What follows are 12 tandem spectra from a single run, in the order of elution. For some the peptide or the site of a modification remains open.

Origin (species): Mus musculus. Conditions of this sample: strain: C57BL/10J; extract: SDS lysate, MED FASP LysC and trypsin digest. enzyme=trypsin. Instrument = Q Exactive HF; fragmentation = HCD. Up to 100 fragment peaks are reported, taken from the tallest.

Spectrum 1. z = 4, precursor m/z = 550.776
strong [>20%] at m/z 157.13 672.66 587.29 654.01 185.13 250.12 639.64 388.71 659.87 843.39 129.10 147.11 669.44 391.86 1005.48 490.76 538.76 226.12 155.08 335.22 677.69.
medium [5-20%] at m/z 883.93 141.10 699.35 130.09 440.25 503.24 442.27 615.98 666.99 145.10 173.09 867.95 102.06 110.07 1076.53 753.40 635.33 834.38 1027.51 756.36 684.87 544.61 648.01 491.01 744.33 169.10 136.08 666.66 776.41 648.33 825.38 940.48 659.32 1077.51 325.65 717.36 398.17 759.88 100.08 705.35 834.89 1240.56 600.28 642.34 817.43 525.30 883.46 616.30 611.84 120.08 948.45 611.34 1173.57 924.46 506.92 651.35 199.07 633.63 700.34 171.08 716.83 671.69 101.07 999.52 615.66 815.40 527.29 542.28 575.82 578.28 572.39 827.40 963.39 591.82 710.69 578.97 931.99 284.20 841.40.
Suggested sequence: ALVARQEN[Deamidated]GSPAGGDARGLECK
P(correct): 0.98
Modifications: deamidation on N8
Bond coverage: 12 of 21
Measured neutral mass: 2199.075 Da
Residues whose order the peaks leave open: A1-L2, A4-E7, G14-D15, A16-E20
Annotated peaks:
101.07	imm. Q
102.06	imm. E
129.10	y1-18
130.09	y1-17
141.10	internal PA-28
147.11	y1
157.13	a2
169.10	internal PA
185.13	b2
226.12	internal PAG
250.12	y2
284.20	b3
388.71	y7^2+
391.86	y12^3+
398.17	internal PAGGD
503.24	y10^2+
538.76	y11^2+
578.28	y12-18^2+
587.29	y12^2+
639.64	y19^3+
659.32	y14^2+
672.66	y20^3+
716.83	y15^2+
776.41	y7
883.46	b8
940.48	b9
948.45	y9
999.52	a10
1005.48	y10
1027.51	b10
1173.57	y12

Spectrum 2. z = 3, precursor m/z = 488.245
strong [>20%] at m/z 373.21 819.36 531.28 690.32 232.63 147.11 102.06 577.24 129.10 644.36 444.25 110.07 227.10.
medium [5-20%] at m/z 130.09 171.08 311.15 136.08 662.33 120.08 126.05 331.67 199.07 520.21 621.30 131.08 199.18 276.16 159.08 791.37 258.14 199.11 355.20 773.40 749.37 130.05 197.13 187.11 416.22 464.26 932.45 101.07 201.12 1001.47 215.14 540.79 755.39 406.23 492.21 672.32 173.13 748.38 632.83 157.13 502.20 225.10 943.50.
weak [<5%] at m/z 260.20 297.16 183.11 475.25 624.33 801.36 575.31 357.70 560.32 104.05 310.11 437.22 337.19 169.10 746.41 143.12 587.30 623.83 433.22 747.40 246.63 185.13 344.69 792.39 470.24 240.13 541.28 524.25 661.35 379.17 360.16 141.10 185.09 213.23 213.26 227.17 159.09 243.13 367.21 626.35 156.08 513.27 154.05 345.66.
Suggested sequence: ESPS[Dehydrated]HGLELSAPEK
P(correct): 0.35
Not ruled out: ES[Dehydrated]PSHGLELSAPEK, probability 0.30; E[Dehydrated]SPSHGLELSAPEK, probability 0.25
Measured neutral mass: 1461.713 Da
Annotated peaks (top candidate):
102.06	a1
110.07	imm. H
129.10	y1-18
130.09	y1-17
131.08	internal SA-28
141.10	internal AP-28
147.11	y1
159.08	internal SA
169.10	internal AP
173.13	internal LS-28
183.11	internal LS-18
185.09	internal SP
187.11	y3^2+
199.07	b2-18
199.11	internal PE-28
201.12	internal LS
215.14	internal LE-28
227.10	internal PE
243.13	internal LE
258.14	y2-18
276.16	y2
345.66	b7^2+
355.20	y3-18
373.21	y3
416.22	y12^3+
437.22	internal HGLE
444.25	y4
502.20	b5-18
513.27	y5-18
520.21	b5
531.28	y5
540.79	y10^2+
577.24	b6
623.83	y12^2+
624.33	y12^2+ isotope
626.35	y6-18
644.36	y6
662.33	a7
672.32	b7-18
690.32	b7
755.39	y7-18
773.40	y7
791.37	a8
801.36	b8-18
819.36	b8
932.45	b9
943.50	y9
1001.47	b10-18

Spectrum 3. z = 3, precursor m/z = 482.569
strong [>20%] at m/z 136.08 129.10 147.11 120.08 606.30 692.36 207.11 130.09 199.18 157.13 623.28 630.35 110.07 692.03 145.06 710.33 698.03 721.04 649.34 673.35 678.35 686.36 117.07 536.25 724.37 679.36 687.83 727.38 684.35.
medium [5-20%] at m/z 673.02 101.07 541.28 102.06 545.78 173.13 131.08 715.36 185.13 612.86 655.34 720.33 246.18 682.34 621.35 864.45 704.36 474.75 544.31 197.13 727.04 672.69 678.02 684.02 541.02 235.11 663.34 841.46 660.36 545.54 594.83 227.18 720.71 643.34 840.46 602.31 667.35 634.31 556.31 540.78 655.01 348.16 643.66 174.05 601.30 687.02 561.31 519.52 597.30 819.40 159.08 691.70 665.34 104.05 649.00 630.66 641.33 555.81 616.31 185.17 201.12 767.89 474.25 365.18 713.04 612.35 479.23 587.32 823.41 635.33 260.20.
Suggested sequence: AYMRTSISGNW[Dioxidation]K
P(correct): 0.90
Modifications: dioxidation on W11
Bond coverage: 9 of 11
Measured neutral mass: 1444.685 Da
Residues whose order the peaks leave open: R4-S6
Annotated peaks:
104.05	imm. M
129.10	y1-18
130.09	y1-17
136.08	imm. Y
147.11	y1
207.11	a2
235.11	b2
348.16	y2-17
365.18	y2
479.23	y3
536.25	y4
540.78	y9^2+
597.30	y10-18^2+
606.30	y10^2+
623.28	y5
687.83	y11^2+
710.33	b6
823.41	b7

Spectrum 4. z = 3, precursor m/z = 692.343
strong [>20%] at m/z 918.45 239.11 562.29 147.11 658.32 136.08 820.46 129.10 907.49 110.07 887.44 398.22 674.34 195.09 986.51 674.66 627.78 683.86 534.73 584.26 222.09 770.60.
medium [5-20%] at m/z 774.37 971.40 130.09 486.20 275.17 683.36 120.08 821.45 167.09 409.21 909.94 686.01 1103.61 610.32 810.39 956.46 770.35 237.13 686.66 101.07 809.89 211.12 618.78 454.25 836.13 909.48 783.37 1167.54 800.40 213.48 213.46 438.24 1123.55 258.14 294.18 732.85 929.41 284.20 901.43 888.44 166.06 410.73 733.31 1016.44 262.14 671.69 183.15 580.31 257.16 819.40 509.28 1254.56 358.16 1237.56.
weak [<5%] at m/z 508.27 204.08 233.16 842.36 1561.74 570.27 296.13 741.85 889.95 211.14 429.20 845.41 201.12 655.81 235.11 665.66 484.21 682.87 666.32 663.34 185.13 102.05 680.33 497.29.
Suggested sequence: THGCGRTEEPVSPLTAYQK selected as M+1
P(correct): 0.99
Modifications: none
Bond coverage: 13 of 18
Measured neutral mass: 2074.007 Da (M+1 peak)
Residues whose order the peaks leave open: C4-E8, P13-L14
Annotated peaks:
101.07	imm. Q
102.05	imm. E
110.07	imm. H
129.10	y1-18
130.09	y1-17
136.08	imm. Y
147.11	y1
167.09	internal HG-28
183.15	internal PL-28
195.09	internal HG
211.12	a2
211.14	internal PL
235.11	internal AY
239.11	b2
257.16	y2-18
258.14	y2-17
275.17	y2
296.13	b3
410.73	y7^2+
438.24	y3
454.25	y8^2+
486.20	b9^2+
509.28	y4
534.73	b10^2+
584.26	b11^2+
610.32	y5
618.78	b12-18^2+
627.78	b12^2+
658.32	y18^3+
732.85	b14^2+
774.37	b15-18^2+
783.37	b15^2+
809.89	b16-18^2+
810.39	b16-18^2+ isotope
820.46	y7
842.36	b8
889.95	y16^2+
907.49	y8
909.94	y17-17^2+
918.45	y17^2+
971.40	b9
1103.61	y10
1254.56	b12

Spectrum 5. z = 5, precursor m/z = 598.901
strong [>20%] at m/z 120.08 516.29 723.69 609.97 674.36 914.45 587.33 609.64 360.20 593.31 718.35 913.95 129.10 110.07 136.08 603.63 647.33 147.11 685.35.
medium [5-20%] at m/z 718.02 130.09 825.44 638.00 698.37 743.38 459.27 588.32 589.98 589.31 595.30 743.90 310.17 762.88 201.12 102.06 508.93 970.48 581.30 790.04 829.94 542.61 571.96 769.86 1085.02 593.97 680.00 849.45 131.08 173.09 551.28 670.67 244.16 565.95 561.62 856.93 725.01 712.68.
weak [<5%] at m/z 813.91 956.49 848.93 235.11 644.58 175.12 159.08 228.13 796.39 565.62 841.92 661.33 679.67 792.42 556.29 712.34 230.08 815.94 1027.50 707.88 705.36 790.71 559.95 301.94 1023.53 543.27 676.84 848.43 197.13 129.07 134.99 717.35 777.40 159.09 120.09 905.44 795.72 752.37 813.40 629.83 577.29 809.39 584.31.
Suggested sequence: GGLDNARRLTGFHETSNINDFSAGVANR selected as M+1
P(correct): 0.99
Modifications: none
Bond coverage: 16 of 27
Measured neutral mass: 2989.469 Da (M+1 peak)
Residues whose order the peaks leave open: G1-L3, D4-R8, L9-H13, A26-N27
Annotated peaks:
102.06	imm. E
110.07	imm. H
120.08	imm. F
129.07	internal AG
131.08	internal TG-28
159.08	internal TG
175.12	y1
228.13	b3
230.08	internal DN
235.11	internal FS
360.20	y3
459.27	y4
508.93	b14^3+
516.29	y5
542.61	b15^3+
587.33	y6
595.30	prec-17^5+
609.64	b17^3+
609.97	b17^3+ isotope
647.33	b18^3+
674.36	y7
685.35	b19^3+
698.37	b13^2+
717.35	y20^3+
723.69	b20^3+
762.88	b14^2+
813.40	b15^2+
813.91	b15^2+ isotope
856.93	b16^2+
905.44	b17-17^2+
913.95	b17^2+
914.45	b17^2+ isotope
970.48	b18^2+
1027.50	b19^2+
1085.02	b20^2+

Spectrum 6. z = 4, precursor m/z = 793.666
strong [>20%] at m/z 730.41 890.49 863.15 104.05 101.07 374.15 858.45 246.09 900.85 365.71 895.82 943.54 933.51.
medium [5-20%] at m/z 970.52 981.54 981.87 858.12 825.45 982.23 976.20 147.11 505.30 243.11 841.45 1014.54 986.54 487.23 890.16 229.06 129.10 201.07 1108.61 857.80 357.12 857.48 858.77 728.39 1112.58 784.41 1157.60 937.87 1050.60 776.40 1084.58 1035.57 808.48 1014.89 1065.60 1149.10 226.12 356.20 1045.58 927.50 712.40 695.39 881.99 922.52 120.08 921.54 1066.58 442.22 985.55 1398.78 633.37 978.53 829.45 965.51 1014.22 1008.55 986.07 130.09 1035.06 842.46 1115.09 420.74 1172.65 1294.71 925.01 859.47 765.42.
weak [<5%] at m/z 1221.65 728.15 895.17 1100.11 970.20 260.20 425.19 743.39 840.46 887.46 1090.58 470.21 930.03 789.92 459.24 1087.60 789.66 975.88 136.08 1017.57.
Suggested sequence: MNQLLSRTPALS[Phospho]PQRPLTTQQPQSGTLK
P(correct): 0.95
Modifications: phosphorylation on S12
Bond coverage: 16 of 27
Measured neutral mass: 3170.635 Da
Residues whose order the peaks leave open: S6-T8, P9-A10, L11-S12, P13-R15, P16-T19, S24-T26
Annotated peaks:
101.07	imm. Q
104.05	imm. M
129.10	y1-18
130.09	y1-17
147.11	y1
226.12	internal PQ
229.06	b2-17
243.11	internal NQ
246.09	b2
260.20	y2
356.20	internal NQL
357.12	b3-17
365.71	y7^2+
374.15	b3
420.74	y8-18^2+
459.24	a4
470.21	b4-17
487.23	b4
505.30	y5
633.37	y6
712.40	y7-18
730.41	y7
743.39	y20^3+
825.45	b7-18
840.46	y8-18
841.45	y8-17
858.12	y23^3+
858.45	y8
881.99	y16-17^2+
890.49	y16^2+
895.82	y24^3+
925.01	y17-98^2+
933.51	y25^3+
943.54	b17-98^2+
976.20	y26^3+
981.54	y18-98^2+
986.54	y9
1014.22	y27^3+
1065.60	y20-98^2+
1108.61	b20-98^2+
1112.58	b10
1149.10	b20-17^2+
1157.60	b20^2+
1172.65	b21-98^2+
1294.71	b12-98
1398.78	y13

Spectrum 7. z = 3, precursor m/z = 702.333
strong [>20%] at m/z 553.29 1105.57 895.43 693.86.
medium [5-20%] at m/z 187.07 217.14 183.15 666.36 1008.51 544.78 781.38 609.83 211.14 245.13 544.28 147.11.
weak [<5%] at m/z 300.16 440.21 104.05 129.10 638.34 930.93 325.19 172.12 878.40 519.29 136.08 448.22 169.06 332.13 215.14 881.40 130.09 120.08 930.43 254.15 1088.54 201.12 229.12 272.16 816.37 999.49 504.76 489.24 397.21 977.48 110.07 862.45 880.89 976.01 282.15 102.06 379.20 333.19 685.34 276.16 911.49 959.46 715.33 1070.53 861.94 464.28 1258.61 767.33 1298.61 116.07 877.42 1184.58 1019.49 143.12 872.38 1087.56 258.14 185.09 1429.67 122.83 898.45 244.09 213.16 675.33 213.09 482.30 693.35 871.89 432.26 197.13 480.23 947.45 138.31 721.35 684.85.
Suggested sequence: MIVECVMNNATCTRVYEK selected as M+1
P(correct): 0.90
Modifications: none
Bond coverage: 11 of 17
Measured neutral mass: 2103.977 Da (M+1 peak)
Residues whose order the peaks leave open: M1-I2, C5-V6, C12-Y16
Annotated peaks:
102.06	imm. E
104.05	imm. M
129.10	y1-18
130.09	y1-17
136.08	imm. Y
147.11	y1
217.14	a2
245.13	b2
258.14	y2-18
276.16	y2
715.33	y12^2+
816.37	y14^2+
871.89	y15-18^2+
872.38	y15-17^2+
880.89	y15^2+
881.40	y15^2+ isotope
898.45	y7
930.43	y16^2+
930.93	y16^2+ isotope
999.49	y8
1070.53	y9
1184.58	y10
1298.61	y11
1429.67	y12

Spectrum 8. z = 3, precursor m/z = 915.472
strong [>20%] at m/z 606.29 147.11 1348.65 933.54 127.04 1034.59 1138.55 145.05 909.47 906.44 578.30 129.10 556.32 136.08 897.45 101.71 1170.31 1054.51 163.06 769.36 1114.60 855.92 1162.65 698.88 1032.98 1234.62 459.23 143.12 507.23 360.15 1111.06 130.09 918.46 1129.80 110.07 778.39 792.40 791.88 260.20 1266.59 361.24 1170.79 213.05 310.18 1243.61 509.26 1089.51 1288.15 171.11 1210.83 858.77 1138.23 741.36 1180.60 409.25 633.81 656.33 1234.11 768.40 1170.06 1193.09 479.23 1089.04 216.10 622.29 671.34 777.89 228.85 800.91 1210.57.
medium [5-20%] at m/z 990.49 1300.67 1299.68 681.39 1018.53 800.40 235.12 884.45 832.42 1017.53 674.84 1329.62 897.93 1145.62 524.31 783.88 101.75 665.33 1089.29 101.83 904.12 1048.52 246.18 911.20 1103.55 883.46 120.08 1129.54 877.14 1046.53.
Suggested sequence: GISQMPLRYGMNPHQTPAQLYTLK
P(correct): 0.99
Modifications: none
Bond coverage: 15 of 23
Measured neutral mass: 2743.394 Da
Residues whose order the peaks leave open: G1-I2, S3-M5, P6-Y9, P13-H14, P17-A18
Annotated peaks:
110.07	imm. H
129.10	y1-18
130.09	y1-17
136.08	imm. Y
143.12	a2
147.11	y1
171.11	b2
260.20	y2
361.24	y3
524.31	y4
674.84	b12^2+
698.88	y12^2+
791.88	b14^2+
855.92	b15^2+
858.77	y22^3+
897.93	b16-17^2+
906.44	b16^2+
909.47	prec-18^3+
933.54	y8
990.49	b18^2+
1034.59	y9
1046.53	b9
1054.51	b19^2+
1103.55	b10
1111.06	b20^2+
1114.60	y19^2+
1145.62	y10-17
1162.65	y10
1234.11	b22-18^2+
1234.62	b11
1348.65	b12

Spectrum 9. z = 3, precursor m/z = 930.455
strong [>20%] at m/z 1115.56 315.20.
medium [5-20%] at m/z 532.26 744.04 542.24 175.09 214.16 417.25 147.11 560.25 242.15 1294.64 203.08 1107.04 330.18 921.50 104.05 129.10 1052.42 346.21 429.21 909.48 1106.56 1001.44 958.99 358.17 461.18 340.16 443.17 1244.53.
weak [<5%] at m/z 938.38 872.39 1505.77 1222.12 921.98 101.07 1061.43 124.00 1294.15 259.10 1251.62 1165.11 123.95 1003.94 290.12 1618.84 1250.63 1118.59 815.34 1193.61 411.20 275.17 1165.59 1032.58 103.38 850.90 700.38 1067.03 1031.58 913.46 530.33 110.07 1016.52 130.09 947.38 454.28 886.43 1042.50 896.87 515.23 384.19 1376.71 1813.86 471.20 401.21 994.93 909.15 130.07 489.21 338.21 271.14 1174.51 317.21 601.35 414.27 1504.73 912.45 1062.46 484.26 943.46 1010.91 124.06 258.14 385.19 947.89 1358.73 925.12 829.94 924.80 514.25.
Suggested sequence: MASGGGVPTDEEQATGLEREIMIAAQK
P(correct): 0.99
Modifications: none
Bond coverage: 16 of 26
Measured neutral mass: 2788.343 Da
Cleavage: one end was not made by the enzyme
Residues whose order the peaks leave open: M1-A2, Q13-T15, G16-M22
Annotated peaks:
101.07	imm. Q
104.05	imm. M
129.10	y1-18
130.09	y1-17
147.11	y1
175.09	a2
203.08	b2
258.14	y2-17
259.10	internal SGGG
271.14	internal AAQ
275.17	y2
290.12	b3
346.21	y3
358.17	internal QATG
417.25	y4
443.17	b6-18
461.18	b6
530.33	y5
532.26	a7
542.24	b7-18
560.25	b7
829.94	y15^2+
958.99	y17^2+
1016.52	y18^2+
1067.03	y19^2+
1106.56	y20-18^2+
1107.04	y20-17^2+
1115.56	y20^2+
1165.11	y21^2+
1193.61	y22^2+
1222.12	y23^2+
1250.63	y24^2+
1294.15	y25^2+
1294.64	y25^2+ isotope
1358.73	y12

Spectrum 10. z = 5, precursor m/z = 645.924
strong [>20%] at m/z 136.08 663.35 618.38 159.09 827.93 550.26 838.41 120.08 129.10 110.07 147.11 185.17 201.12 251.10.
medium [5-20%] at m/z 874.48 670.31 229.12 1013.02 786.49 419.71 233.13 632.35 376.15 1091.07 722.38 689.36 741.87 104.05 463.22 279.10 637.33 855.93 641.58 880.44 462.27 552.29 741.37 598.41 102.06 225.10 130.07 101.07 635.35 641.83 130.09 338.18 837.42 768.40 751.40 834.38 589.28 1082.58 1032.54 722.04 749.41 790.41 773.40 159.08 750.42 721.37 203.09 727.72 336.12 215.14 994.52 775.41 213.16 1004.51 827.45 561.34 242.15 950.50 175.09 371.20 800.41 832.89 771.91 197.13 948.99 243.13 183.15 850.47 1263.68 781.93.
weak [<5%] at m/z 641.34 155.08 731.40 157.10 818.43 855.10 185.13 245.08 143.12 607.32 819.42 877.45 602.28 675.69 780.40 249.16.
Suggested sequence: HSLPDLPYDYGALEPHIN[Deamidated]AQIMQLHHSK
P(correct): 0.60
Not ruled out: HSLPDLPYDYGALEPHINAQ[Deamidated]IMQLHHSK, probability 0.05
Measured neutral mass: 3224.584 Da
Annotated peaks (top candidate):
101.07	imm. Q
102.06	imm. E
104.05	imm. M
110.07	imm. H
129.10	y1-18
130.09	y1-17
136.08	imm. Y
147.11	y1
225.10	b2
242.15	internal GAL
336.12	internal DYG
338.18	b3
371.20	y3
376.15	internal PYD
550.26	b5
552.29	y14^3+
635.35	a6
663.35	b6
675.69	y18^3+
731.40	y6-18
749.41	y6
819.42	y14-17^2+
827.93	y14^2+
855.10	y22^3+
880.44	y7
948.99	y16^2+
1004.51	y18-17^2+
1013.02	y18^2+

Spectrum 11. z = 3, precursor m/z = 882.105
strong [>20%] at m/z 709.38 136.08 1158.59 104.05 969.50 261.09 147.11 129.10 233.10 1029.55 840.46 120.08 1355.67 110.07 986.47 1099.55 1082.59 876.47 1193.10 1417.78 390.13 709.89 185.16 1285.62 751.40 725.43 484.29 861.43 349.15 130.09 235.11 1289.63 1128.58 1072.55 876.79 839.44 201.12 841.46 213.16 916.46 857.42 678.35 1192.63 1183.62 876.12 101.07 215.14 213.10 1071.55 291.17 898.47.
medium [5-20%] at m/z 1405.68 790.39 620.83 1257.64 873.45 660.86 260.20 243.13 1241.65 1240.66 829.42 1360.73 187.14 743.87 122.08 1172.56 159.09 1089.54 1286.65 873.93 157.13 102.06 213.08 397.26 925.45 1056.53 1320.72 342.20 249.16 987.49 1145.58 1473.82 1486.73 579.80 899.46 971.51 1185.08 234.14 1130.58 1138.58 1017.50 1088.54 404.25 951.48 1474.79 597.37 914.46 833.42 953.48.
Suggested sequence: MEEIGRISIEMN[Deamidated]GTLEDQLSHLK
P(correct): 0.99
Modifications: deamidation on N12
Bond coverage: 19 of 22
Measured neutral mass: 2643.293 Da
Residues whose order the peaks leave open: M1-E2, G5-I7
Annotated peaks:
101.07	imm. Q
102.06	imm. E
104.05	imm. M
110.07	imm. H
129.10	y1-18
130.09	y1-17
147.11	y1
233.10	a2
260.20	y2
261.09	b2
390.13	b3
397.26	y3
484.29	y4
579.80	b10^2+
597.37	y5
620.83	y11^2+
678.35	y12^2+
725.43	y6
743.87	y13^2+
829.42	b7
840.46	y7
916.46	b8
951.48	y8-18
969.50	y8
1029.55	b9
1071.55	y19^2+
1082.59	y9
1158.59	b10
1183.62	y10
1192.63	y21^2+
1240.66	y11
1241.65	y11 isotope
1289.63	b11
1355.67	y12
1486.73	y13

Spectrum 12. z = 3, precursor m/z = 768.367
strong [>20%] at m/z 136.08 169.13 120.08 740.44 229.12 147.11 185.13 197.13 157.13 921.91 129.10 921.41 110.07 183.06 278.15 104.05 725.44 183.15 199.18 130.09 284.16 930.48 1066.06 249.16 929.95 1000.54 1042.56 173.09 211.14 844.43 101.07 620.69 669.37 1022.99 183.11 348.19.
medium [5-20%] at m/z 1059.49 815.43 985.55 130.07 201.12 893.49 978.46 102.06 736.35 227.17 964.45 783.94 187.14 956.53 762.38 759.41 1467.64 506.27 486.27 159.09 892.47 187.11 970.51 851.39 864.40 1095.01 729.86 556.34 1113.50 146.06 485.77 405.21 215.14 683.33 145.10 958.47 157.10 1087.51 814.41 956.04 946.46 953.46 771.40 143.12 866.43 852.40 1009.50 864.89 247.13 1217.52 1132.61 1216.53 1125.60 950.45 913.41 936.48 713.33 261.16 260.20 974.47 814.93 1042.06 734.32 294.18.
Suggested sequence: IAYINFLNHCYVDTEVEMK selected as M+1
P(correct): 0.60
Not ruled out: IAYIN[Deamidated]FLNHCYVDTEVEMK, probability 0.35
Measured neutral mass: 2302.079 Da (M+1 peak)
Annotated peaks (top candidate):
102.06	imm. E
104.05	imm. M
110.07	imm. H
120.08	imm. F
129.10	y1-18
130.09	y1-17
136.08	imm. Y
147.11	y1
157.13	a2
185.13	b2
278.15	y2
348.19	b3
506.27	y4
734.32	y12^2+
736.35	y6
851.39	y7
864.40	y14^2+
921.41	y15^2+
921.91	y15^2+ isotope
950.45	y8
1059.49	y17^2+
1095.01	y18^2+
1113.50	y9
1216.53	y10
1467.64	y12